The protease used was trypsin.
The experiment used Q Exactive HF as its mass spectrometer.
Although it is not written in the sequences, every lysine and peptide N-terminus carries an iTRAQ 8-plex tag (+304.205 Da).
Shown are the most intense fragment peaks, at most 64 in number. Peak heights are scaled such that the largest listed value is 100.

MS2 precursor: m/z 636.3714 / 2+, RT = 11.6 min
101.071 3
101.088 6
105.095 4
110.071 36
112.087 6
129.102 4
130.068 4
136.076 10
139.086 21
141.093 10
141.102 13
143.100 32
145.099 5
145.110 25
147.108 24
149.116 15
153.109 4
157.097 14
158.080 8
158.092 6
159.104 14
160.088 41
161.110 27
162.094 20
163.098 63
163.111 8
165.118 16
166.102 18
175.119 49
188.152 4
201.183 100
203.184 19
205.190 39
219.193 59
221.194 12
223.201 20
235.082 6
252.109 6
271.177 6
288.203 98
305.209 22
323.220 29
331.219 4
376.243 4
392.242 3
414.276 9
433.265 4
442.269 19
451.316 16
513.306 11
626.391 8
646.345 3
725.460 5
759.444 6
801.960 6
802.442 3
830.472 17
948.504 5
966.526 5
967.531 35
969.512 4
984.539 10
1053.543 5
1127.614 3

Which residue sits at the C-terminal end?
R (arginine).

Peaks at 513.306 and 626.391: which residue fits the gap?
Gap: 113.085 | Match: leucine or isoleucine (L/I) | Residue mass: 113.084

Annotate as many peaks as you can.
175.119 → y1
288.203 → y2
646.345 → y6
830.472 → y8
442.269 → b1
513.306 → b2
626.391 → b3
725.460 → b4
984.539 → b7
158.092 → y1-NH3
271.177 → y2-NH3
966.526 → b7-H2O
414.276 → a1
110.071 → Imm-H
112.087 → Imm-R-NH3
305.209 → whole tag

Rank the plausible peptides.
HALVGSDIR
Confidence in the match: firm, 99%

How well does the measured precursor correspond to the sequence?
Calculated m/z: 636.3723; error: -1.4 ppm.

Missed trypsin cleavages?
No missed cleavages.

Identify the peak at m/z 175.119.
m/z 175.119 = y1; the last residue (R), charge 1+.

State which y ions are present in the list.
y1, y2, y6 and y8.